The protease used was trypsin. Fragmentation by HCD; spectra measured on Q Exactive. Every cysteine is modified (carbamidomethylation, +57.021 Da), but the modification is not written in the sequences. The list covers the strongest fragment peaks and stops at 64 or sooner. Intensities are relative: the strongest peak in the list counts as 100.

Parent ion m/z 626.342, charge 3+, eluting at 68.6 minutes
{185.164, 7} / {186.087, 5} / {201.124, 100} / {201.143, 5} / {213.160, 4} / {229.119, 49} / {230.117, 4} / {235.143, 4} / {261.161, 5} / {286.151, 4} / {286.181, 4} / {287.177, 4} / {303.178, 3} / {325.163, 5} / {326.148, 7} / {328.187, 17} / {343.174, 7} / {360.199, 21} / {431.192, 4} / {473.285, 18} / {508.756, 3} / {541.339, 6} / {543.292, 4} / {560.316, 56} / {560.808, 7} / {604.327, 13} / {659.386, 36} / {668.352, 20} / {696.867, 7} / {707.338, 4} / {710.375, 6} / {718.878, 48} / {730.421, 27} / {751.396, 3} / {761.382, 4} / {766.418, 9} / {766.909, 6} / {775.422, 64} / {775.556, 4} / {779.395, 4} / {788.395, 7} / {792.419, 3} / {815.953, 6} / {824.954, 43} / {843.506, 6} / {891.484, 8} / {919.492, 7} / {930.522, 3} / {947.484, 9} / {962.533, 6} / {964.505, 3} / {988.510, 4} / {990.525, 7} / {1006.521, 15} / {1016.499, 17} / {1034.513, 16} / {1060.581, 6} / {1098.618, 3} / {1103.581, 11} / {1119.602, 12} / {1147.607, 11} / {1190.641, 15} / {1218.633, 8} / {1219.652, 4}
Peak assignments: no ion series assigned
Best hit: unassigned